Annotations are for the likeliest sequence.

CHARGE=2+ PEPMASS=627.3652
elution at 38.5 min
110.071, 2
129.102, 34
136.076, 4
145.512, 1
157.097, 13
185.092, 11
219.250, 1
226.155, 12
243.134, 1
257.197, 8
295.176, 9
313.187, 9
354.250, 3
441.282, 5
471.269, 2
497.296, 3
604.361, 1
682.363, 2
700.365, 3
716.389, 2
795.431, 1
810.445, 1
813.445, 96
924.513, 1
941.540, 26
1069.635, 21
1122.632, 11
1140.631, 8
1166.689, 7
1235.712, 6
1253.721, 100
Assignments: 716.389 [y6], 813.445 [y7 +P], 941.540 [y8 +K], 471.269 [y8++], 1069.635 [y9 +K], 1166.689 [y10 +P], 185.092 [b2 +SP], 313.187 [b3 +K], 441.282 [b4 +K], 497.296 [b9++], 1122.632 [b10 +E], 243.134 [y2-H2O], 795.431 [y7-H2O], 924.513 [y8-NH3], 295.176 [b3-H2O], 157.097 [a2], 1253.721 [precursor], 226.155 [internal PK], 257.197 [internal KK], 354.250 [internal PKK]
Potential peptides:
  SPKKPGREIEL, 0.99
PTMs: none | Formula: C55H96N16O17 | Monoisotopic mass: 1252.7139 Da | Taxon: Homo sapiens | Residues the ladder does not order: G6-I9

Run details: Sample origin: Homo sapiens. Conditions of this sample: extract: MHC class I immunoprecipitated peptides. Prep note: protease digestion skipped. Spectra from orbitrap.